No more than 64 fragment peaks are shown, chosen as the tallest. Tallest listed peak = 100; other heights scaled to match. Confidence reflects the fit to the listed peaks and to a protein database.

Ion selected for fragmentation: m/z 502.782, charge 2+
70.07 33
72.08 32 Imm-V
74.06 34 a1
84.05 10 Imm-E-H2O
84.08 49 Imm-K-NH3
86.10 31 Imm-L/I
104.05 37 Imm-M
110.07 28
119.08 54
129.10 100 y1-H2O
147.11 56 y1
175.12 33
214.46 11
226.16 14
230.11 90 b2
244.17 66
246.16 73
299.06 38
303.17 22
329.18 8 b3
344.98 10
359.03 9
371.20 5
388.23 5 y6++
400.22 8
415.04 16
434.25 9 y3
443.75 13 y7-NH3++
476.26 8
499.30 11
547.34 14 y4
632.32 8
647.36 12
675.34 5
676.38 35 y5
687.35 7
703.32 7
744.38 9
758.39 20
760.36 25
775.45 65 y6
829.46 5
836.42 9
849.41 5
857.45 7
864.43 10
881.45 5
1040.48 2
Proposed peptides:
#1 TQVELMRK (high, 99%)
PTMs: none | Elemental formula: C42H77N13O13S | Intensity explained: 51% | Bond coverage: 5 of 7 | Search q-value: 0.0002 | Protein: Protein regulator of cytokinesis 1 (Prc1, Q99K43) | Residues: 105-112

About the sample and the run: The biological source of the sample is Mus musculus. Sample conditions: material: nuclear extract; extract: GFP-trap immunoprecipitate. The digesting enzyme was trypsin. Fragment spectra were generated by HCD and measured on Q Exactive HF-X.